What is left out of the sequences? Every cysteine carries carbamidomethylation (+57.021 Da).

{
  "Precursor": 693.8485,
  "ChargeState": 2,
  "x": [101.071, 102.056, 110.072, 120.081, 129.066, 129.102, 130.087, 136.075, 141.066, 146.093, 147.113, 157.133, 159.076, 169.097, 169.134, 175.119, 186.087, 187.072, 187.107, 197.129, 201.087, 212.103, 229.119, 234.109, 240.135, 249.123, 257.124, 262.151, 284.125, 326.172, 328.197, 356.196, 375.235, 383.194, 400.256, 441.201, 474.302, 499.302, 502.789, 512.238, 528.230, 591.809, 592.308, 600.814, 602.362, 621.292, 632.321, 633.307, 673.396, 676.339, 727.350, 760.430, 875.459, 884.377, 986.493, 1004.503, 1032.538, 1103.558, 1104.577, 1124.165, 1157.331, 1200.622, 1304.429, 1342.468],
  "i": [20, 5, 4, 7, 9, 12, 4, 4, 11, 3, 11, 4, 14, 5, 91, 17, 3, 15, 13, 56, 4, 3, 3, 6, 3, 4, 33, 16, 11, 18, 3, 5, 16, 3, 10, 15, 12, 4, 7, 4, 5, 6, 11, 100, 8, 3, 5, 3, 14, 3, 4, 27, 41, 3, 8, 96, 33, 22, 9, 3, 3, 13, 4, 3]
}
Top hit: GEPVEDSAQVISR, probability 0.99
PTMs: none
Molecular formula: C57H95N17O23
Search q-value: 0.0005
Protein match: Ornithine carbamoyltransferase (C7S16_2702, A0AAW9D2V0)
Organism: Burkholderia thailandensis
Assignments: {"immonium Q": 101.071, "immonium E": 102.056, "a2": 159.076, "int. PV-CO": 169.134, "y1": 175.119, "b2": 187.072, "int. PV": 197.129, "int. VE": 229.119, "y2": 262.151, "b3": 284.125, "int. EPV": 326.172, "y6-H2O²⁺": 328.197, "y3": 375.235, "b4": 383.194, "int. PVED": 441.201, "y4": 474.302, "b5": 512.238, "int. PVEDS": 528.230, "y11-H2O²⁺": 591.809, "y11-NH3²⁺": 592.308, "y11²⁺": 600.814, "y5": 602.362, "y6": 673.396, "y7": 760.430, "y8": 875.459, "y9-H2O": 986.493, "y9": 1004.503, "y10": 1103.558, "y11": 1200.622}

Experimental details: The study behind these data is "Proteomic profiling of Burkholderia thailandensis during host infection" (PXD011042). Species listed for the study: Homo sapiens and Burkholderia thailandensis. Sample conditions: extract: total lysate (input); fraction: gel band 9. Protease: trypsin. Instrument for these spectra: Q Exactive.